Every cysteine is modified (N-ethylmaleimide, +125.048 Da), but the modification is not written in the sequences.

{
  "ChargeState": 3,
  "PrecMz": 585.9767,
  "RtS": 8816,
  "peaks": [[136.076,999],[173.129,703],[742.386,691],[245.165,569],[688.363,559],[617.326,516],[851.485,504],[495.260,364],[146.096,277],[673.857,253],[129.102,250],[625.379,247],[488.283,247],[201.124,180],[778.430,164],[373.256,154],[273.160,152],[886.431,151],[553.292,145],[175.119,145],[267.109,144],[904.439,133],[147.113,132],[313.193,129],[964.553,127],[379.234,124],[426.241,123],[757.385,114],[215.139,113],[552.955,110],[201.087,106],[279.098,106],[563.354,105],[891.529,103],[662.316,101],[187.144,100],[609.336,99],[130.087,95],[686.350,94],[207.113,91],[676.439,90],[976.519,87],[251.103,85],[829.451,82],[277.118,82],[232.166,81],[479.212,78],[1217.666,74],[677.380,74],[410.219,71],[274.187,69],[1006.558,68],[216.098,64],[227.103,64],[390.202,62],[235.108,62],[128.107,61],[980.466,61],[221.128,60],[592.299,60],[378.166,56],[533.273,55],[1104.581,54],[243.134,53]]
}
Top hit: (+26)-VFHELQFGDRPVGTK
Conf.: likely
Precursor neutral mass: 1754.908 Da
Marked peaks: 129.102 (y1-H2O); 130.087 (y1-NH3); 147.113 (y1); 245.165 (a2); 273.160 (b2); 410.219 (b3); 495.260 (y13+++); 609.336 (y11++); 673.857 (y12++); 742.386 (y13++); 829.451 (y8); 976.519 (y9); 1104.581 (y10); 1217.666 (y11)

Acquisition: In terms of species, the sample is from Drosophila melanogaster. Experimental condition: strain: S2R+; material: cells; genotype: control knockdown (lacZ dsRNA). For digestion, trypsin was used. Mass spectrometer: Q Exactive Plus. Fragmentation method: HCD.